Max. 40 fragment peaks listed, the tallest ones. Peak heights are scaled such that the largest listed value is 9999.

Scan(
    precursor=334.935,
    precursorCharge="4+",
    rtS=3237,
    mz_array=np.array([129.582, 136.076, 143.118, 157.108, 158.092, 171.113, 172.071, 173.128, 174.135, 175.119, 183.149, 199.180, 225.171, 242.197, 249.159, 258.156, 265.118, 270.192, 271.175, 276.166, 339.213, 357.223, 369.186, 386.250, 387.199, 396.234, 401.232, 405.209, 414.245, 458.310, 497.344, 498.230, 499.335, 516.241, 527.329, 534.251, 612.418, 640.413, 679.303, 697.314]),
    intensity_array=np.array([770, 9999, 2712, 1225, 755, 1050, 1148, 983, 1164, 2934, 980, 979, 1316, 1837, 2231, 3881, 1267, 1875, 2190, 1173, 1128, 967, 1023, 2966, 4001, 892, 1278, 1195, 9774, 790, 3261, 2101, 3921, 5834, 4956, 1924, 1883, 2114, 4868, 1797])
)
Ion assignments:
  175.12 y1
  276.17 y2
  405.21 y3
  534.25 y4
  697.31 y5
  270.19 b2
  357.22 b3
  414.25 b4
  527.33 b5
  640.41 b6
  157.11 y1-H2O
  158.09 y1-NH3
  258.16 y2-H2O
  129.58 y2-H2O^2+
  387.20 y3-H2O
  516.24 y4-H2O
  679.30 y5-H2O
  339.21 b3-H2O
  396.23 b4-H2O
  242.20 a2
  386.25 a4
  499.34 a5
  612.42 a6
  143.12 int. GL-CO
  171.11 int. GL
  136.08 Y immonium
Top hit: RISGLIYEETR
Certainty: 0.99
Monoisotopic mass: 1335.7147 Da
Share of listed intensity explained: 79%
Bonds covered: 9 of 10
Source protein: Histone H4 (H4C1, P62805)
Residues: 46-56
Taxon: Homo sapiens
Precursor neutral mass: 1335.711 Da

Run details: Taxon: Homo sapiens. Cleaved with trypsin. Fragmentation was done with HCD.